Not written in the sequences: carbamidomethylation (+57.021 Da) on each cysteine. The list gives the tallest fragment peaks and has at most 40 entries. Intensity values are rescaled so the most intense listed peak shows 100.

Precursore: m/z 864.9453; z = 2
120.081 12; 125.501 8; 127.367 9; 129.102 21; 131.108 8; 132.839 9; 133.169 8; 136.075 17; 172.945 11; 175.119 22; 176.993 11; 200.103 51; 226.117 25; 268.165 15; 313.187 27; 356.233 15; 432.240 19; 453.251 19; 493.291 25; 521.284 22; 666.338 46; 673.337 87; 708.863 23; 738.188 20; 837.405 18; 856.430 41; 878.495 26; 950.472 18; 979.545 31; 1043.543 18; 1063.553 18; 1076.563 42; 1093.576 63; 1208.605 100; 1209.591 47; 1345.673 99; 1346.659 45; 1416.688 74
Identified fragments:
mz,ion
136.075,immonium Y
175.119,y1+
200.103,b3+
313.187,b4+
432.240,y3+
493.291,a6+
521.284,b6+
666.338,y5+
673.337,y11++
708.863,y12++
856.430,precursor-NH3++
878.495,y7+
979.545,y8+
1063.553,b11+
1076.563,y9-NH3+
1093.576,y9+
1208.605,y10+
1209.591,b12-NH3+
1345.673,y11+
1416.688,y12+
Candidate: GAALAHDNTLVYAWAR
Conf.: firm
Precursor mass error: +1.0 ppm | Bonds covered: 10 of 15 | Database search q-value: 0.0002 | Protein: ABC transporter, substrate-binding protein, family 3 (ANACAC_02902, B0MHE0) | Neutral mass: 1727.876 Da | Stretches of unproven order: G1-A3, L10-V11, Y12-A13, W14-A15

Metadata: The study's record names Anaerostipes caccae and Pseudoramibacter alactolyticus. Experimental condition: material: cells; time: mid-exponential phase. The protease here was trypsin. Spectra were recorded on Q Exactive using HCD fragmentation.